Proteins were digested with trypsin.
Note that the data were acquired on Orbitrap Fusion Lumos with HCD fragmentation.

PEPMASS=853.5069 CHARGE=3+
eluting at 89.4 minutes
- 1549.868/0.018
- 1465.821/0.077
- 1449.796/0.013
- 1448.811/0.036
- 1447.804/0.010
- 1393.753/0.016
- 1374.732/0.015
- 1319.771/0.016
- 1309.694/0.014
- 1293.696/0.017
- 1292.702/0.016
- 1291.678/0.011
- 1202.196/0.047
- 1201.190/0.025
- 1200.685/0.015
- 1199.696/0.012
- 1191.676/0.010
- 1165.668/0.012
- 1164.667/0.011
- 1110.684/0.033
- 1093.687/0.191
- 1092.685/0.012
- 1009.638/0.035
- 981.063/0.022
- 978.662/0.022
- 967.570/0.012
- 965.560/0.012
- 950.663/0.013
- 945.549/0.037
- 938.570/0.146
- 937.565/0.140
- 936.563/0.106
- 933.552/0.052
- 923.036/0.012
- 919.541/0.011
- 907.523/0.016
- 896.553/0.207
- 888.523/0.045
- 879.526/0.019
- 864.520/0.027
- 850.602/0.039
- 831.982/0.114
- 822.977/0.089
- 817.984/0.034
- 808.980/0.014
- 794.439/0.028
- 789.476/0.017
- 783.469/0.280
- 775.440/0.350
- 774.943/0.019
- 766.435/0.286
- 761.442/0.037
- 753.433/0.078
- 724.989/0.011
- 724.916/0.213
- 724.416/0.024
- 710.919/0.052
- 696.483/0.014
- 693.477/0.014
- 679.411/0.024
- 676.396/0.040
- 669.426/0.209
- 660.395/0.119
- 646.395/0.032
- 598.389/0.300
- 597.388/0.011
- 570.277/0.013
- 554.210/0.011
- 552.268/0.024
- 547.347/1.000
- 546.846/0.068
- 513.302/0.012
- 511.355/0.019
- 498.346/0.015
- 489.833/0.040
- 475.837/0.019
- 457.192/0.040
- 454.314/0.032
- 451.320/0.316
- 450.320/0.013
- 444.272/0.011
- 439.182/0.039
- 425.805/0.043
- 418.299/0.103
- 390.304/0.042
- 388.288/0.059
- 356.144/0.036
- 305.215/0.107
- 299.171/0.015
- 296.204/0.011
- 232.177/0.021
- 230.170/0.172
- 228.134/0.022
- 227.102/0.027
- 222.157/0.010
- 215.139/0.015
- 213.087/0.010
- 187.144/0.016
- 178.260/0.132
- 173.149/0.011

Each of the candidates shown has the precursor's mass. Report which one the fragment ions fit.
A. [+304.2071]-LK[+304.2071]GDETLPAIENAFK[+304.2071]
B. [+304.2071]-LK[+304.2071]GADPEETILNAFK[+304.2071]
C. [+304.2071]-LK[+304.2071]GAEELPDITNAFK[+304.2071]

[+304.2071]-LK[+304.2071]GADPEETILNAFK[+304.2071], choice B.

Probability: 0.99
Fragment ions: {"TI-CO internal": 187.14, "DP internal": 213.09, "TI internal": 215.14, "PE internal": 227.10, "LN internal": 228.13, "LNA internal": 299.17, "cleaved tag": 305.22, "PEE internal": 356.14, "a_1": 390.30, "b_1": 418.30, "b_2++": 425.81, "y_1": 451.32, "b_3++": 454.31, "PEET internal": 457.19, "b_4++": 489.83, "y_7-H2O++": 546.85, "b_5++": 547.35, "PEETI internal": 570.28, "y_2": 598.39, "b_7++": 660.40, "y_3": 669.43, "K[+304.2071]GAD internal": 676.40, "y_10-H2O++": 724.42, "b_8++": 724.92, "y_4-NH3": 766.44, "b_9++": 775.44, "y_4": 783.47, "b_10-H2O++": 822.98, "b_10++": 831.98, "b_2": 850.60, "y_5-NH3": 879.53, "b_11++": 888.52, "y_5": 896.55, "b_12++": 945.55, "a_4": 950.66, "b_4": 978.66, "b_13++": 981.06, "y_6": 1009.64, "b_5": 1093.69, "y_7": 1110.68, "b_7": 1319.77, "y_10-H2O": 1447.80, "y_10": 1465.82, "b_9": 1549.87}